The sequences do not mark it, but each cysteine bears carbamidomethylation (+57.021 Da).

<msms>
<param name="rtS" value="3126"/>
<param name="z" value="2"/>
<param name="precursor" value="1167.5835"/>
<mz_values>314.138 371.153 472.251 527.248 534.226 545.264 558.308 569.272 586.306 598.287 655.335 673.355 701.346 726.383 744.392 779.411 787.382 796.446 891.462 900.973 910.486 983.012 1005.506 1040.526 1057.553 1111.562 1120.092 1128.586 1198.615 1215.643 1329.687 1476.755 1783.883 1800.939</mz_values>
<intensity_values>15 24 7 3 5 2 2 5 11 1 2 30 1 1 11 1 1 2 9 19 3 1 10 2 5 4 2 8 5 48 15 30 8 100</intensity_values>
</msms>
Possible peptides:
#1 (fo)-GEVGYPGGIFNPLNFAPTQEAK [weak]
Neutral mass: 2333.152 Da
Annotation:
- y(17), 1800.939
- y(11), 1215.643
- y(13), 1476.755
- y(6), 673.355
- y(17)++, 900.973
- y(12), 1329.687
- b(3), 314.138
- y(7), 744.392
- y(9), 1005.506
- y(8), 891.462
- b(5), 534.226
- y(11)-NH3, 1198.615
- int PTQEA, 527.248
- y(7)-H2O, 726.383

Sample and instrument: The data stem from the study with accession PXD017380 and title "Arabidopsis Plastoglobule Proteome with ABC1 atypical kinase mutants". This sample is of Arabidopsis thaliana origin. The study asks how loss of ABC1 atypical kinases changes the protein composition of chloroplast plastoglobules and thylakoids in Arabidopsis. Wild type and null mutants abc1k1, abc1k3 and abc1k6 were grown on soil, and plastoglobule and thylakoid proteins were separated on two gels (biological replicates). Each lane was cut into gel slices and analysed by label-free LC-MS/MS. Sample details: strain: Col-0; time: 2.5 weeks growth; medium: soil, 16 hour photoperiod. Enzyme: trypsin. Data were collected on Q Exactive.